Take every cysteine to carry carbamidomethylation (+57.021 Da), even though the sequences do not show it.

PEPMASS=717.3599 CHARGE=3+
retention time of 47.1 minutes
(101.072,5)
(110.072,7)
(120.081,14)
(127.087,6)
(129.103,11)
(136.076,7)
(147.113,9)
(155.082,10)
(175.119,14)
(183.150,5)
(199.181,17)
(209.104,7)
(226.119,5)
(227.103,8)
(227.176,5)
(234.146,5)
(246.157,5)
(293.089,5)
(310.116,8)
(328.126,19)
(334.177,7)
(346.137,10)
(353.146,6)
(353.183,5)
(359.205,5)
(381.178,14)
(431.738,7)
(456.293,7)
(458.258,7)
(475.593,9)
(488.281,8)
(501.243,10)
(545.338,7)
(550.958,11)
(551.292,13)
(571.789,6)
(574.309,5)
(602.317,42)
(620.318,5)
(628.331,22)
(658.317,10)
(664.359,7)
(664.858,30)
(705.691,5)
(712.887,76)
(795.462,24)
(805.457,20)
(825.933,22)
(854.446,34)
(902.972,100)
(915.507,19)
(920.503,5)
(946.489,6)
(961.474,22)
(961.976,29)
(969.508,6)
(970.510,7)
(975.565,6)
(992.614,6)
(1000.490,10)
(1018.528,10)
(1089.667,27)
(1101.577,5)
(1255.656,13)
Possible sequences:
* GGSGSPGPEPPGRPDGPSLLYR (confidence 0.90)
PTMs: none; Chemical formula: C93H144N28O31; Precursor error: +1.2 ppm; Matched intensity: 38%; From protein: Hypermethylated in cancer 1 protein (HIC1, Q14526); Protein's organism: Homo sapiens
Fragment assignments:
(101.072,5) (none)
(110.072,7) (none)
(120.081,14) (none)
(127.087,6) (none)
(129.103,11) (none)
(136.076,7) (immonium Y)
(147.113,9) (none)
(155.082,10) (none)
(175.119,14) (y1)
(183.150,5) (none)
(199.181,17) (none)
(209.104,7) (none)
(226.119,5) (none)
(227.103,8) (none)
(227.176,5) (none)
(234.146,5) (none)
(246.157,5) (none)
(293.089,5) (none)
(310.116,8) (none)
(328.126,19) (b5-H2O)
(334.177,7) (none)
(346.137,10) (b5)
(353.146,6) (none)
(353.183,5) (none)
(359.205,5) (none)
(381.178,14) (internal PGPE)
(431.738,7) (none)
(456.293,7) (none)
(458.258,7) (none)
(475.593,9) (none)
(488.281,8) (none)
(501.243,10) (none)
(545.338,7) (none)
(550.958,11) (none)
(551.292,13) (none)
(571.789,6) (none)
(574.309,5) (none)
(602.317,42) (none)
(620.318,5) (internal PPGRPD)
(628.331,22) (none)
(658.317,10) (none)
(664.359,7) (y12 2+)
(664.858,30) (none)
(705.691,5) (none)
(712.887,76) (y13 2+)
(795.462,24) (none)
(805.457,20) (y7)
(825.933,22) (y15 2+)
(854.446,34) (y16 2+)
(902.972,100) (y17 2+)
(915.507,19) (none)
(920.503,5) (none)
(946.489,6) (y18 2+)
(961.474,22) (none)
(961.976,29) (none)
(969.508,6) (none)
(970.510,7) (none)
(975.565,6) (none)
(992.614,6) (none)
(1000.490,10) (none)
(1018.528,10) (none)
(1089.667,27) (none)
(1101.577,5) (none)
(1255.656,13) (none)

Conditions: In terms of species, the sample is from Homo sapiens. Sample details: material: kidney tissue; method: LC-MS/MS, Q Exactive HF. The proteins were cleaved with trypsin. The technique used to fragment the peptides was HCD.